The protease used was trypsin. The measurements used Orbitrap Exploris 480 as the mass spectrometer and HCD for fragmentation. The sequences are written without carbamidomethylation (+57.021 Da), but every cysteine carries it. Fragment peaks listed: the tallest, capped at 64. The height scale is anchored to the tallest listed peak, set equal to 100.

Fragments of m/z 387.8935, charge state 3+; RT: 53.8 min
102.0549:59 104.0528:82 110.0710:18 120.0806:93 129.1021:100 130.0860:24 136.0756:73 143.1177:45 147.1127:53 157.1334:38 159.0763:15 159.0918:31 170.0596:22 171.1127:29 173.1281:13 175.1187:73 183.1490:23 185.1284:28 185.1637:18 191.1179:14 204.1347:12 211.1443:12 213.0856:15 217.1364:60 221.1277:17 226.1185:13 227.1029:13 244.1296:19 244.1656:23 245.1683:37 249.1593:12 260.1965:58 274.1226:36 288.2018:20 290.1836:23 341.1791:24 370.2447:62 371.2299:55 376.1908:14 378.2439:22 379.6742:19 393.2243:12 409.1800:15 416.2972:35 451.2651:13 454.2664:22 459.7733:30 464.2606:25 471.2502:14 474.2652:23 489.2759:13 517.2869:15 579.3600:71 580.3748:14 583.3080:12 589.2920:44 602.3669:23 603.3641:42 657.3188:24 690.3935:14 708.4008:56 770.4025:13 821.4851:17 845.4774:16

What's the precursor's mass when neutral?
Computed: 1160.659 Da. Method: (m/z − 1.00728) × 3.

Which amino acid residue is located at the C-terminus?
Lysine (K).

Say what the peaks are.
147.1127: y1+; 416.2972: y3+; 579.3600: y4+; 290.1836: y4++; 708.4008: y5+; 821.4851: y6+; 459.7733: y7++; 517.2869: y8++; 244.1296: b2+; 341.1791: b3+; 454.2664: b4+; 583.3080: b5+; 129.1021: y1-H2O+; 130.0860: y1-NH3+; 690.3935: y5-H2O+; 226.1185: b2-H2O+; 227.1029: b2-NH3+; 102.0549: imm(E); 136.0756: imm(Y)

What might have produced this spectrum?
KDPLEYLRK, very strong

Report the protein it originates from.
Homoserine kinase (thrB, Q1MKH7, Rhizobium johnstonii), residues 296 to 304 (other genes whose proteins hold it: 1).

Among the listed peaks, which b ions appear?
b2, b3, b4 and b5.

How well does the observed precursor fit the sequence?
Taking 387.8924 as the calculated m/z, the error equals +2.8 ppm.